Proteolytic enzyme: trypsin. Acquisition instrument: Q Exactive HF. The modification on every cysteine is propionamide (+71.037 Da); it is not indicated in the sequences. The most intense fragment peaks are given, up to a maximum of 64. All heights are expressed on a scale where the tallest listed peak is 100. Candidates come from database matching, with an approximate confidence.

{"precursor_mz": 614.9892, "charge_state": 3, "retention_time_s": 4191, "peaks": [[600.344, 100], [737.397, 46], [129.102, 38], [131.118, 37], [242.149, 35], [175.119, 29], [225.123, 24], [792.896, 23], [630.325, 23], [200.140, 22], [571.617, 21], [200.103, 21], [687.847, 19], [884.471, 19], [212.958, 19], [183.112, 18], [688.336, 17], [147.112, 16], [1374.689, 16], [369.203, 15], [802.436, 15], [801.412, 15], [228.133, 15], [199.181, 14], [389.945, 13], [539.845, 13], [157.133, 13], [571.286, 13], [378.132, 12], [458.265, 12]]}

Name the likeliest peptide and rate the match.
{"IQQVDFDLFHPSLQR": "99%"}

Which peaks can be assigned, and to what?
175.119 is y(1) | 600.344 is y(5) | 737.397 is y(6) | 369.203 is y(6)(2+) | 884.471 is y(7) | 630.325 is y(10)(2+) | 1374.689 is y(11) | 687.847 is y(11)(2+) | 801.412 is y(13)(2+) | 242.149 is b(2) | 792.896 is y(13)-17(2+) | 225.123 is b(2)-17 | 200.140 is int QV-28 | 228.133 is int QV

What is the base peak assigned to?
m/z 600.344 is labelled y(5), which refers to the last 5 residues (PSLQR), charge 1+.